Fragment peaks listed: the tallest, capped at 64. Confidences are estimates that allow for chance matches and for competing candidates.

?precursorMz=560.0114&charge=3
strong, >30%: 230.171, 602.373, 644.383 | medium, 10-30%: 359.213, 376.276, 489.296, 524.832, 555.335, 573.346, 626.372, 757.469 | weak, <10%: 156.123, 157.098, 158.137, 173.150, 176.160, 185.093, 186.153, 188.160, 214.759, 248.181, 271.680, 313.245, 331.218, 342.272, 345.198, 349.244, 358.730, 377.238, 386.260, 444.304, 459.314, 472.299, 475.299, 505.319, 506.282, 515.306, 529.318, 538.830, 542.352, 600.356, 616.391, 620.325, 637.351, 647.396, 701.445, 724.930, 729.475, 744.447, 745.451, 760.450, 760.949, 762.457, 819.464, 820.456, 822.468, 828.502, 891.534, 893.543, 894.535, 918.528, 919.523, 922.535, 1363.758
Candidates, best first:
* (+229.16)-FENK(+229.16)VPEK(+229.16) [99%]
Modifications: a TMT 6/10/11-plex tag on the N-terminus, a TMT 6/10/11-plex tag on K4 and a TMT 6/10/11-plex tag on K8
Calculated monoisotopic mass: 1677.0070 Da
Mass error: +3.2 ppm
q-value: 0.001
From protein: Cytochrome c oxidase subunit 7A2, mitochondrial (Cox7a2, P48771)
Peak labels: 376.28 y1+ | 505.32 y2+ | 602.37 y3+ | 701.45 y4+ | 377.24 b1+ | 506.28 b2+ | 620.33 b3+ | 489.30 b4++ | 538.83 b5++ | 349.24 a1+ | 230.17 whole tag

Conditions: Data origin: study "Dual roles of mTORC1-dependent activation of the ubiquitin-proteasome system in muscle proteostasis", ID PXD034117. Species sampled: Mus musculus. Cleavage enzyme: trypsin. MS/MS acquired on Q Exactive HF.